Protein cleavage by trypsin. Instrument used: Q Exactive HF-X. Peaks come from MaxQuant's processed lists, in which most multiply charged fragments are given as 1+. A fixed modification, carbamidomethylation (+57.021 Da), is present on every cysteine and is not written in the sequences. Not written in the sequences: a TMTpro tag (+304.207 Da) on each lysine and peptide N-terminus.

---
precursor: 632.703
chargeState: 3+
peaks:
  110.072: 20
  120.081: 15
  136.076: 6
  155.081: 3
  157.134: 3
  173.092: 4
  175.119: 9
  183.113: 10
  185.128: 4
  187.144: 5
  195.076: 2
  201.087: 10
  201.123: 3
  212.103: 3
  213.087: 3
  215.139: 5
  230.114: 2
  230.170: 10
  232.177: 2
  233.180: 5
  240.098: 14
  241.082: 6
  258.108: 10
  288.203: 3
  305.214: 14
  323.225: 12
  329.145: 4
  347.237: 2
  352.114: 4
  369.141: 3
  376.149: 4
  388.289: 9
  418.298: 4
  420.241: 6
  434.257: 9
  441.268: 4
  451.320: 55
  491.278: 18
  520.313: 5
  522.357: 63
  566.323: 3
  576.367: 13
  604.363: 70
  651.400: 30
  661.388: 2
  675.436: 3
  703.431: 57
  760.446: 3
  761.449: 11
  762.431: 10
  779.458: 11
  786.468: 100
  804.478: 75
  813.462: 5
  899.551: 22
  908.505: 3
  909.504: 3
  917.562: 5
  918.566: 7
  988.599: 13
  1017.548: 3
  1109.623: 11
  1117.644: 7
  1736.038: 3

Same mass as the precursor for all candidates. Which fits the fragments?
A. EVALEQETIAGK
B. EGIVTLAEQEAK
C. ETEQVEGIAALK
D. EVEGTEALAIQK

Choose B, EGIVTLAEQEAK.

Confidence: almost certain
Fragment assignments:
int. LA-CO: 157.134
int. AE-CO: 173.092
int. VT-H2O: 183.113
int. LA: 185.128
int. TL-CO: 187.144
int. AE: 201.087
int. VT: 201.123
int. TL: 215.139
int. EQ-CO: 230.114
int. EQ-H2O: 240.098
int. EQ: 258.108
whole tag: 305.214
int. AEQ: 329.145
b1: 434.257
y1: 451.320
b2: 491.278
y2: 522.357
a3: 576.367
b3: 604.363
y3: 651.400
a4: 675.436
b4: 703.431
y4-H2O: 761.449
y4-NH3: 762.431
y4: 779.458
b5-H2O: 786.468
b5: 804.478
b6-H2O: 899.551
y5: 908.505
b6: 917.562
b7: 988.599
b8: 1117.644